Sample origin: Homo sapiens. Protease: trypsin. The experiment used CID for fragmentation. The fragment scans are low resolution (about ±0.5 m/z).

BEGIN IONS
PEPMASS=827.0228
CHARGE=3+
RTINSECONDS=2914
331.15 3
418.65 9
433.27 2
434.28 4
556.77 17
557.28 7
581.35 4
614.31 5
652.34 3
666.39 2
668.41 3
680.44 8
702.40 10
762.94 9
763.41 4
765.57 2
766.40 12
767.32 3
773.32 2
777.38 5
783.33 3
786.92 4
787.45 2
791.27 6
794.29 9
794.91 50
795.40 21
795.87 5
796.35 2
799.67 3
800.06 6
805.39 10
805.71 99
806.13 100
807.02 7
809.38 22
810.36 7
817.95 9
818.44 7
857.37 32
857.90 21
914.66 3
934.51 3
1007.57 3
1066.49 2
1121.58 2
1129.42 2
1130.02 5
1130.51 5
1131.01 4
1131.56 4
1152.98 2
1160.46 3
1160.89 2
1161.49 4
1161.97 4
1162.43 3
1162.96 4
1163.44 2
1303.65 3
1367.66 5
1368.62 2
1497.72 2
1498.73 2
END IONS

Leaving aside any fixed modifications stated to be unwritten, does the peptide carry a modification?
Yes; a TMTpro tag on the N-terminus, oxidation on M2 and carbamidomethylation on C14.

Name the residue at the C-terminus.
Arginine, i.e. R.

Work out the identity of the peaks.
331.15 is y2, 418.65 is y6 2+, 556.77 is y8 2+, 614.31 is y9 2+, 857.37 is y14 2+, 433.27 is b1, 766.40 is b4, 1066.49 is b7, 1367.66 is b10, 1152.98 is b17 2+, 818.44 is y6-H2O, 805.39 is b5-H2O, 795.40 is a5, 767.32 is b4 13C, 1368.62 is b10 13C

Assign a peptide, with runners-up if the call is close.
(tmtpro)-QM(ox)ADGGWGEDFESC(cam)EERR
Confidence in the match: confident

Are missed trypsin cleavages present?
After R17; 1 in total.

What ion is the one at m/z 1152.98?
The identity of the m/z 1152.98 peak is b17 2+: the first 17 residues (QMADGGWGEDFESCEER), charge 2+.

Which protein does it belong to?
Lanosterol synthase (LSS, P48449), residues 623 to 640.